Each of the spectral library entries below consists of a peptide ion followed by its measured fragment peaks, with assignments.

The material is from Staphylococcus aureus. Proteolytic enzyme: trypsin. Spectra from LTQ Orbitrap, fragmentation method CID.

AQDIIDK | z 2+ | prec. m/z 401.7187
(147.113,8) (y(1))
(175.119,10)
(178.053,6)
(183.077,13) (b(2)-NH3)
(185.165,5)
(200.103,24) (b(2))
(210.026,14)
(249.160,9)
(260.197,16)
(262.140,10) (y(2))
(277.156,5)
(283.145,5)
(315.131,7) (b(3))
(329.675,5)
(366.201,8) (y(6) 2+)
(367.209,5)
(375.224,8) (y(3))
(383.708,8)
(384.202,14)
(384.954,16)
(390.541,8)
(390.869,6)
(392.714,53) (prec-H2O 2+)
(393.207,70) (prec-NH3 2+)
(393.664,5)
(408.704,5)
(418.996,28)
(457.554,5)
(463.557,47)
(463.892,33)
(464.226,13)
(488.310,5) (y(4))
(489.243,6)
(490.246,10)
(491.248,13)
(520.253,11)
(525.268,19)
(547.310,7)
(603.336,100) (y(5))
(656.326,5) (b(6))
Estimated confidence: 0.99